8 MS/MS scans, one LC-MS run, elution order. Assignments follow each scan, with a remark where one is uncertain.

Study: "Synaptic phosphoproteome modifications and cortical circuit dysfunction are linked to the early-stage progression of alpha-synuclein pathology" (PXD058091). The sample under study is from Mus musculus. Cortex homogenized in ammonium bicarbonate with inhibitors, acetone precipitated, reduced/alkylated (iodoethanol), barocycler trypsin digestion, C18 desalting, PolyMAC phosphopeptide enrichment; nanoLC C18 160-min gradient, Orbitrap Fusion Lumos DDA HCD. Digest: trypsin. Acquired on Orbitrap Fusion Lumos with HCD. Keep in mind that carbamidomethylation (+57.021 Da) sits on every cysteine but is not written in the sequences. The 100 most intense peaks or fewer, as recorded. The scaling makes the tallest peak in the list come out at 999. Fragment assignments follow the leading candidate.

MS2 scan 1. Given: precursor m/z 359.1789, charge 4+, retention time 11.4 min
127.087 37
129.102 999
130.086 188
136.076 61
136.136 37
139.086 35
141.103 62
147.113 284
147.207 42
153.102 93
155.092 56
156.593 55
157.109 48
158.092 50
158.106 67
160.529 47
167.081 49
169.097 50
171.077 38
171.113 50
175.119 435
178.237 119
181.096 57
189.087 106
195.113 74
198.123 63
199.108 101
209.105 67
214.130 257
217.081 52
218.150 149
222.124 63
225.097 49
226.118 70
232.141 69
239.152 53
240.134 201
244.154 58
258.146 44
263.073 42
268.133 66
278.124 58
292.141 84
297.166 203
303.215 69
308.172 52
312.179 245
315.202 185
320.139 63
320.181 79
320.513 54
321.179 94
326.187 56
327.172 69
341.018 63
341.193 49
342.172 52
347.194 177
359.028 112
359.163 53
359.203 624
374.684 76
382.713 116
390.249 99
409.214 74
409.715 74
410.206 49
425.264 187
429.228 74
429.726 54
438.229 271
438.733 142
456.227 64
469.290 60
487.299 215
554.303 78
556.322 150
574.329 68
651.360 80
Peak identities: 147.113 [y1], 303.215 [y2], 390.249 [y3], 487.299 [y4], 244.154 [y4^2], 129.102 [y1-H2O], 130.086 [y1-NH3], 469.290 [y4-H2O], 556.322 [y5-H3PO4], 347.194 [y6-H3PO4^2], 382.713 [y7-H3PO4^2], 198.123 [b2-H2O], 199.108 [b2-NH3], 327.172 [b3-H2O], 554.303 [b5-H2O], 341.193 [int(PSR)]
Putative IDs:
1) KSEVQAHS[Phospho]PSRK - 0.99
Chemical formula: C56H97N20O22P
Error: +2.9 ppm
Source protein: Microtubule-associated protein 2 (Map2, P20357)
Protein positions: 1478-1489
Observed mass: 1432.686 Da
Residues the ladder does not order: K1-S8

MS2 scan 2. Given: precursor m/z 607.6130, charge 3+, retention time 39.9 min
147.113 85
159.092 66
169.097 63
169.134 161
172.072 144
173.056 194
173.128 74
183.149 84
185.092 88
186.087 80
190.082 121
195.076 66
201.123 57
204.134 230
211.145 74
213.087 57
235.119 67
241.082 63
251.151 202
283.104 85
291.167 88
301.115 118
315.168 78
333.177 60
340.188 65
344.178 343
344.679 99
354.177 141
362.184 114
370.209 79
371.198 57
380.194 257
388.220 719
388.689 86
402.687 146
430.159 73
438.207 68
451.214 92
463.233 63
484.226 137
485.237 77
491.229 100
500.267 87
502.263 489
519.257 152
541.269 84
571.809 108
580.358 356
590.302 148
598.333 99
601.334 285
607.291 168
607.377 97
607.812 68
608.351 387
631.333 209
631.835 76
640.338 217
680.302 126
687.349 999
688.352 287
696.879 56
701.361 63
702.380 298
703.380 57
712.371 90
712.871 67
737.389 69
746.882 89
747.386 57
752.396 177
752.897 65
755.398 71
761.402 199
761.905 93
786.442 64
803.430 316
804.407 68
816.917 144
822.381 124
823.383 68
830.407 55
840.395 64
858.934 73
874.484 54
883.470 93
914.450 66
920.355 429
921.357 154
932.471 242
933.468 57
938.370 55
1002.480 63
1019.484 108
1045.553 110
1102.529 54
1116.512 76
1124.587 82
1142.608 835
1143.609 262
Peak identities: 147.113 [y1], 204.134 [y2], 333.177 [y3], 519.257 [y4], 590.302 [y5], 687.349 [y6], 344.178 [y6^2], 883.470 [y8], 712.371 [y13^2], 938.370 [b8], 315.168 [y3-H2O], 746.882 [y14-H3PO4^2], 213.087 [b2-H2O], 840.395 [b8-H3PO4], 920.355 [b8-H2O], 159.092 [immonium W], 344.679 [y6^2 M+1], 688.352 [y6 M+1], 712.871 [y13^2 M+1], 747.386 [y14-H3PO4^2 M+1], 921.357 [b8-H2O M+1]
Putative IDs:
1) ETS[Phospho]PTRGEPVPAWEGK - 0.95
Chemical formula: C76H118N21O29P
Error: +1.6 ppm
Source protein: Microtubule-associated protein 1A (Map1a, Q9QYR6)
Protein positions: 1632-1647
Observed mass: 1819.817 Da
Residues the ladder does not order: E1-S3, P4-E8, P9-V10

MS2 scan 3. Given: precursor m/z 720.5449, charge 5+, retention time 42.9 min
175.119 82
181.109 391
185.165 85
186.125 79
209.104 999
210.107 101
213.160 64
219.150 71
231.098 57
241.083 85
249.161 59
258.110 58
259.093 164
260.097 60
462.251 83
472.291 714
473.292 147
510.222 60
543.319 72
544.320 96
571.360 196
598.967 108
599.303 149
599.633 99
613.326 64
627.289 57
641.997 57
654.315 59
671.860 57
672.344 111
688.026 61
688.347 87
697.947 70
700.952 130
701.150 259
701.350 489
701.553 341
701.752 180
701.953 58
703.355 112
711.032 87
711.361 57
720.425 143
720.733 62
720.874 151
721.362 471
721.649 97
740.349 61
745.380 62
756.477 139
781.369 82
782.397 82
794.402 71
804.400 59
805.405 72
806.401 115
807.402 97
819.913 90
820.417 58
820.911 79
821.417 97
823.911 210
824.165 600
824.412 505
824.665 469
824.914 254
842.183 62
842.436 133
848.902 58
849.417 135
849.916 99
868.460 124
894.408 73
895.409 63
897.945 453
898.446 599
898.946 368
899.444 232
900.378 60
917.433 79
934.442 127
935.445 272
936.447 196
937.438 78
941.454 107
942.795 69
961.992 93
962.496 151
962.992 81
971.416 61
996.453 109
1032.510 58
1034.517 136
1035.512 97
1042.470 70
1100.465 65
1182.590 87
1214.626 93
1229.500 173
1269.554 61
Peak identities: 175.119 [y1], 472.291 [y4], 571.360 [y5], 756.477 [y7], 209.104 [b2], 462.251 [b5], 806.401 [b8], 740.349 [b14^2], 1214.626 [y11-H3PO4], 849.417 [y16-H3PO4^2], 897.945 [y17-H3PO4^2], 961.992 [y18-H3PO4^2], 781.369 [b15-NH3^2], 181.109 [a2], 700.952 [precursor-H3PO4^5], 510.222 [int(PGPEE)], 210.107 [b2 M+1], 473.292 [y4 M+1], 701.150 [precursor-H3PO4^5 M+1], 701.350 [precursor-H3PO4^5 M+2], 701.553 [precursor-H3PO4^5 M+3], 807.402 [b8 M+1], 849.916 [y16-H3PO4^2 M+1], 898.446 [y17-H3PO4^2 M+1], 898.946 [y17-H3PO4^2 M+2], 899.444 [y17-H3PO4^2 M+3], 962.496 [y18-H3PO4^2 M+1], 962.992 [y18-H3PO4^2 M+2]
Putative IDs:
1) HAPGVSKEDAEEQTVKPGPEEAMS[Phospho]EEGKVPLSR - 0.99
Chemical formula: C148H241N42O58PS
Error: +6.2 ppm
Source protein: Microtubule-associated protein 1A (Map1a, Q9QYR6)
Protein positions: 1029-1061
Observed mass: 3597.688 Da
Residues the ladder does not order: H1-A2, P3-V5, S6-E8, D9-T14, V15-E26, G27-K28, P30-S32

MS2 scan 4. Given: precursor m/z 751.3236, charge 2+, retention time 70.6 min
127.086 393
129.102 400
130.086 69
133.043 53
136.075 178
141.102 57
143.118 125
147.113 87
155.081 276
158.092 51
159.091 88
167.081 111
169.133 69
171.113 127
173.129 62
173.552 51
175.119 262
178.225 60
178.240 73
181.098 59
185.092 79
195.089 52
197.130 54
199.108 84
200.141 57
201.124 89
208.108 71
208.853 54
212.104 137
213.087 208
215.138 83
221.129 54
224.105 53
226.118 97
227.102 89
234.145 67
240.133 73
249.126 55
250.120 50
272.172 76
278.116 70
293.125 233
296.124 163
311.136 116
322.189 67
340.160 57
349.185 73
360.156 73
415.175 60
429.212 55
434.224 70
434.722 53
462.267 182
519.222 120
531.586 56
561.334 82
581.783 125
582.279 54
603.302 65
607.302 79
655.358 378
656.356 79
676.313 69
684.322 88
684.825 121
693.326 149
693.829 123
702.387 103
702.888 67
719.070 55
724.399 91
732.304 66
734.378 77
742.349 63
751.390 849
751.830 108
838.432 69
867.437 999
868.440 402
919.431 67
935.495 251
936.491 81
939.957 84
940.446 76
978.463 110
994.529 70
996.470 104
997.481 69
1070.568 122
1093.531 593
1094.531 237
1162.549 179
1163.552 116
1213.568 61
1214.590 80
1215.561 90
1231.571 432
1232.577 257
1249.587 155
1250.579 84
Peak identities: 175.119 [y1], 322.189 [y2], 655.358 [y5], 867.437 [y7], 434.224 [y7^2], 996.470 [y8], 1093.531 [y9], 155.081 [b2], 158.092 [y1-NH3], 978.463 [y8-H2O], 1162.549 [y10-H3PO4], 581.783 [y10-H3PO4^2], 1249.587 [y11-H3PO4], 224.105 [b3-H2O], 311.136 [b4-H3PO4], 127.086 [a2], 360.156 [int(PDF)], 693.326 [int(PDFSVF)], 434.722 [y7^2 M+1], 582.279 [y10-H3PO4^2 M+1], 656.356 [y5 M+1], 868.440 [y7 M+1], 997.481 [y8 M+1], 1094.531 [y9 M+1], 1163.552 [y10-H3PO4 M+1]
Putative IDs:
1) GPSS[Phospho]PEPDFSVFR - 0.98
Chemical formula: C64H93N16O24P
Error: +2.7 ppm
Source protein: Cadherin-22 (Cdh22, Q9WTP5)
Protein positions: 721-733
Observed mass: 1500.633 Da
Residues the ladder does not order: G1-P2, S3-S4, P7-D8, F9-V11

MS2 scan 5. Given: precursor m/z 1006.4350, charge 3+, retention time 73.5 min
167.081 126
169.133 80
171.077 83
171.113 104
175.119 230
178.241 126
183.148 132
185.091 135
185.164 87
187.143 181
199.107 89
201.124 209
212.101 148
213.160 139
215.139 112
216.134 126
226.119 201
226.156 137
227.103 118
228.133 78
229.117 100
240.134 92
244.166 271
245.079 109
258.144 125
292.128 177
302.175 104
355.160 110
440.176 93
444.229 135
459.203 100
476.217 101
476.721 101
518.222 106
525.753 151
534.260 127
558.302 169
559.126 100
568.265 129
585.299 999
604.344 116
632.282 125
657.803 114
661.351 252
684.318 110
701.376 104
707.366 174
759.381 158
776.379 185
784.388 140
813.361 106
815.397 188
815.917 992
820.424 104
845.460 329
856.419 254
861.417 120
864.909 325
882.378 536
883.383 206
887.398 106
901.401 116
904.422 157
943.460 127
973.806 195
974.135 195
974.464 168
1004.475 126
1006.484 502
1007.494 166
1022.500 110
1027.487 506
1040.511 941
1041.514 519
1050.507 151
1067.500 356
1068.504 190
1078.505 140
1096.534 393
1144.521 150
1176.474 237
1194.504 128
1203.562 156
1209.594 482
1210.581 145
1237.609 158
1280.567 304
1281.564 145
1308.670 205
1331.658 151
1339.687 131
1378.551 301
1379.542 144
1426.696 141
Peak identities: 175.119 [y1], 558.302 [y6], 759.381 [y8], 856.419 [y9], 943.460 [y10], 1040.511 [y11], 1203.562 [y12], 215.139 [b2], 302.175 [b3], 904.422 [b8], 444.229 [y5-NH3], 1022.500 [y11-H2O], 887.398 [b8-NH3], 187.143 [a2], 1041.514 [y11 M+1]
Putative IDs:
1) TISIDENMEPS[Phospho]PTGDFYPSPNSPAAGSR - 0.70
2) TISIDENMEPSPT[Phospho]GDFYPSPNSPAAGSR - 0.10
3) another sequence or form - 0.20
The fragments leave the site open.
Observed mass: 3016.283 Da

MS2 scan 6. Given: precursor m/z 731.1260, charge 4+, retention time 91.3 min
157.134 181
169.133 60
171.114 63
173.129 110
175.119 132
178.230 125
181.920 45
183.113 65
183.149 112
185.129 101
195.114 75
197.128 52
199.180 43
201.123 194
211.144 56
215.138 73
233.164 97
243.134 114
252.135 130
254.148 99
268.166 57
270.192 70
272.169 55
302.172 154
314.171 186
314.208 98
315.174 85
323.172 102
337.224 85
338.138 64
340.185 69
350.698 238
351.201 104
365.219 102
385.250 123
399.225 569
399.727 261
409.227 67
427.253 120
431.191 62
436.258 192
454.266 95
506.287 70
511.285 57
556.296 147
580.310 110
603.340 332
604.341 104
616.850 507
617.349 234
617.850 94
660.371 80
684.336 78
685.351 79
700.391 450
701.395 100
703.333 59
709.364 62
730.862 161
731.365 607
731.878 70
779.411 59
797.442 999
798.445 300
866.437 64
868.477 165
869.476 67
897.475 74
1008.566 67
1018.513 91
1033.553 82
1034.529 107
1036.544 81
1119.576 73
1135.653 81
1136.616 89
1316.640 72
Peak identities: 175.119 [y1], 409.227 [y3], 506.287 [y4], 603.340 [y5], 302.172 [y5^2], 700.391 [y6], 350.698 [y6^2], 797.442 [y7], 399.225 [y7^2], 868.477 [y8], 1135.653 [y11], 616.850 [y12^2], 660.371 [y13^2], 185.129 [b2], 314.171 [b3], 427.253 [b4], 556.296 [b5], 1008.566 [b9], 511.285 [y10-NH3^2], 1119.576 [b10-H2O], 157.134 [a2], 171.114 [int(GL)], 183.149 [int(PL-CO)], 195.114 [int(PP)], 211.144 [int(PL)], 215.138 [int(LE-CO)], 243.134 [int(LE)], 252.135 [int(PPG)], 268.166 [int(PGL)], 340.185 [int(LEP)], 365.219 [int(PPGL)], 436.258 [int(PPGLA)], 315.174 [b3 M+1], 351.201 [y6^2 M+1], 399.727 [y7^2 M+1], 604.341 [y5 M+1], 617.349 [y12^2 M+1], 617.850 [y12^2 M+2], 701.395 [y6 M+1], 798.445 [y7 M+1], 869.476 [y8 M+1]
Putative IDs:
1) ALELEPLELEGS[Phospho]LAGSPPGLAPPPPPHR - 0.75
2) ALELEPLELEGSLAGS[Phospho]PPGLAPPPPPHR - 0.20
The fragments leave the site open.
Source protein: Proline-rich protein 7 (Prr7, Q3V0I2)
Protein positions: 53-80
Observed mass: 2920.475 Da

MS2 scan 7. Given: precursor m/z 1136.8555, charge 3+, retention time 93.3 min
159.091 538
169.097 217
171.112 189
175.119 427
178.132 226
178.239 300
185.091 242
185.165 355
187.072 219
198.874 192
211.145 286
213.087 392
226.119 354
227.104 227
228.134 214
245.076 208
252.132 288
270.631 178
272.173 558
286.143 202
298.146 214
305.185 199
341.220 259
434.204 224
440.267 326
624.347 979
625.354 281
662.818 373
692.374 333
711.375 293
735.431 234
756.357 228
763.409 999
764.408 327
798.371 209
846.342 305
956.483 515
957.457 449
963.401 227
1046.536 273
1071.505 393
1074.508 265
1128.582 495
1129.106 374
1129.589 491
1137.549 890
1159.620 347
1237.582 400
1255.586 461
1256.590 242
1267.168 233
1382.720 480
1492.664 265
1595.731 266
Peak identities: 175.119 [y1], 272.173 [y2], 440.267 [y4], 624.347 [y6], 711.375 [y7], 956.483 [y10], 1071.505 [y11], 1255.586 [y13], 846.342 [y17^2], 692.374 [b6], 763.409 [b7], 1046.536 [b9], 1159.620 [b10], 1237.582 [y13-H2O], 662.818 [y14-H3PO4^2], 169.097 [int(AP)], 185.091 [int(PS)], 187.072 [int(DA)], 213.087 [int(PD)], 159.091 [immonium W], 625.354 [y6 M+1], 764.408 [b7 M+1], 1256.590 [y13 M+1]
Putative IDs:
1) LLEQAHAPWLWDAWGPDS[Phospho]PSDSSASPSPAPR - 0.85
2) LLEQAHAPWLWDAWGPDSPS[Phospho]DSSASPSPAPR - 0.05
The fragments leave the site open.
Chemical formula: C150H215N40O50P
Error: +5.8 ppm
Source protein: Centriole, cilia and spindle-associated protein (Ccsap, Q8QZT2)
Protein positions: 39-69
Observed mass: 3407.545 Da
Residues the ladder does not order: L1-H6, P8-W9, W11-W14, G15-S18, P19-S20, S22-A24, P26-S27, P28-A29

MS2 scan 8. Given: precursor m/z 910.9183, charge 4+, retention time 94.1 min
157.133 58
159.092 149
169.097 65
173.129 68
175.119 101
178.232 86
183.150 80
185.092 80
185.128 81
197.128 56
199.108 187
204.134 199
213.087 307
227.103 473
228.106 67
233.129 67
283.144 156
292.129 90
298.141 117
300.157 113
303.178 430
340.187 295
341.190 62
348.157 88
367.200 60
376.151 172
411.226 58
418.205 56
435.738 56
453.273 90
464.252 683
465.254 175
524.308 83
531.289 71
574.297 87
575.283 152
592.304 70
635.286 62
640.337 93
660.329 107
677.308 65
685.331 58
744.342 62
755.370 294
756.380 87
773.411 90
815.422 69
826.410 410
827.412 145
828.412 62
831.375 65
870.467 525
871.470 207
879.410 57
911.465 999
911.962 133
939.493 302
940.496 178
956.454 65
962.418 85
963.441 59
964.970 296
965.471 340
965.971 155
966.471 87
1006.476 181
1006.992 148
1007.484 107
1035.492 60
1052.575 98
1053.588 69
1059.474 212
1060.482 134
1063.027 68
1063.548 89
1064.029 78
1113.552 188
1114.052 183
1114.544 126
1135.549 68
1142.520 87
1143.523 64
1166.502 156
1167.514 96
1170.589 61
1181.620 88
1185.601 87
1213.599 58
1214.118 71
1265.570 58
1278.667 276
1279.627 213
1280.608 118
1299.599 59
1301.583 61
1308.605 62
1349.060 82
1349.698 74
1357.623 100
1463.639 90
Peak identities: 175.119 [y1], 303.178 [y2], 418.205 [y3], 531.289 [y4], 660.329 [y5], 773.411 [y6], 870.467 [y7], 435.738 [y7^2], 1185.601 [y10], 964.970 [y16^2], 956.454 [y16-NH3^2], 1063.027 [y18-H3PO4^2], 1113.552 [y19-H3PO4^2], 1213.599 [y21-H3PO4^2], 283.144 [a2], 340.187 [int(PLE)], 453.273 [int(PLEL)], 341.190 [int(PLE) M+1], 871.470 [y7 M+1], 965.471 [y16^2 M+1], 965.971 [y16^2 M+2], 966.471 [y16^2 M+3], 1114.052 [y19-H3PO4^2 M+1], 1114.544 [y19-H3PO4^2 M+2]
Putative IDs:
1) YFDDEFTAQSITIT[Phospho]PPDRYDSLDPLELDQR - 0.90
Chemical formula: C158H235N38O59P
Error: +4.0 ppm
Source protein: RAC-beta serine/threonine-protein kinase (Akt2, Q60823)
Protein positions: 438-467
Observed mass: 3639.644 Da
Residues the ladder does not order: Y1-T14, P15-D20, S21-D23